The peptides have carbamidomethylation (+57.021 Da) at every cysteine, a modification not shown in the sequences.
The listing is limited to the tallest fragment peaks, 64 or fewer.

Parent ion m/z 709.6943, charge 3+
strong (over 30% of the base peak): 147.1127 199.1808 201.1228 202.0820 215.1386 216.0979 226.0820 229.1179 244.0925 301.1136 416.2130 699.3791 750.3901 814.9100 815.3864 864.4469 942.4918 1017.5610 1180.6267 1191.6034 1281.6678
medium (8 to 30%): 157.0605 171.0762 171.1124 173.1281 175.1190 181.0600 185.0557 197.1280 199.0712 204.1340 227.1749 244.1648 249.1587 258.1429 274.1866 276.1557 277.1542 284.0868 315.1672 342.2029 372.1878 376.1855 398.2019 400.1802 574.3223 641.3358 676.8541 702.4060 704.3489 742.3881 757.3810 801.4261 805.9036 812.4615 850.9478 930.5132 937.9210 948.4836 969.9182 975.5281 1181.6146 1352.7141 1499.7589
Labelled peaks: 147.1127 -> y1 +K, 276.1557 -> y2 +E, 574.3223 -> y5 +NAI, 702.4060 -> y6 +K, 930.5132 -> y8 +DL, 1017.5610 -> y9 +S, 1180.6267 -> y10 +Y, 1281.6678 -> y11 +T, 641.3358 -> y11++, 1352.7141 -> y12 +A, 676.8541 -> y12++, 1499.7589 -> y13 +F, 750.3901 -> y13++, 814.9100 -> y14++ +E, 864.4469 -> y15++ +V, 942.4918 -> y17++ +GV, 244.0925 -> b2 +NE, 301.1136 -> b3 +G, 400.1802 -> b4 +V, 258.1429 -> y2-H2O, 805.9036 -> y14-H2O++, 226.0820 -> b2-H2O, 284.0868 -> b3-NH3, 216.0979 -> a2, 372.1878 -> a4, 201.1228 -> int(VE-CO), 229.1179 -> int(VE), 376.1855 -> int(VEF)
Proposed peptides: {"NEGVVEFATYSDLKNAIEK": "very strong, 99%"}
Mods: none
Molecular formula: C94H147N23O33
Calculated monoisotopic mass: 2126.0532 Da
Explained intensity: 53%
Order not fixed by the main ion series: N1-E2, D12-L13, N15-I17

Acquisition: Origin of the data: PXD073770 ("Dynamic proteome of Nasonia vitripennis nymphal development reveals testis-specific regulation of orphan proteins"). The sample originates from Nasonia vitripennis. Protease: trypsin. Data were collected on Q Exactive HF.